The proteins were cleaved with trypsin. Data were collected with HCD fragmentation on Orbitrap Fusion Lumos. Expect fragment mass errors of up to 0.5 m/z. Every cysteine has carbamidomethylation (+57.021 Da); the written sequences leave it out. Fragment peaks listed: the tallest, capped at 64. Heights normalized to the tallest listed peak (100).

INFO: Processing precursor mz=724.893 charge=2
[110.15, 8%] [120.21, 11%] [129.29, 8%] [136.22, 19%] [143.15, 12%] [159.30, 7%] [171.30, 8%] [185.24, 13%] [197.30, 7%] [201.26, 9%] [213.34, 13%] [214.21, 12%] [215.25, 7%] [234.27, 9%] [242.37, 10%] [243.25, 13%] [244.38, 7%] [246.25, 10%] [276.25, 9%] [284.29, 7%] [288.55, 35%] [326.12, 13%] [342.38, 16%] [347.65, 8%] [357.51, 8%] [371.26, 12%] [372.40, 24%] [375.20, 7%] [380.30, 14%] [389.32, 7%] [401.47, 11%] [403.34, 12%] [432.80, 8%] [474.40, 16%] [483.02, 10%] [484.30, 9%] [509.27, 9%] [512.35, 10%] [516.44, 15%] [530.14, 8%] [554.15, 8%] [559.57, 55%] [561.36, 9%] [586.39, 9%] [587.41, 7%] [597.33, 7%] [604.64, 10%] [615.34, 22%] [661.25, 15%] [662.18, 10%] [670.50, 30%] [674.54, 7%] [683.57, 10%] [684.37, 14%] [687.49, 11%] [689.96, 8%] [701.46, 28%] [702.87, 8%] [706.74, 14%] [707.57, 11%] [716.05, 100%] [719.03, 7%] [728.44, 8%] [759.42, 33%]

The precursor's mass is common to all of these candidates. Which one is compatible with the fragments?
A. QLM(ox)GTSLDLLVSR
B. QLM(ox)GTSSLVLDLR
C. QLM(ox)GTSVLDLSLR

QLM(ox)GTSSLVLDLR, candidate B.

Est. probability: 99%
Assigned peaks: 288.55 -> y2, 403.34 -> y3, 516.44 -> y4, 615.34 -> y5, 728.44 -> y6, 604.64 -> y11++, 661.25 -> y12++, 242.37 -> b2, 389.32 -> b3, 597.33 -> y5-H2O, 371.26 -> b3-H2O, 372.40 -> b3-NH3, 716.05 -> parent-H2O++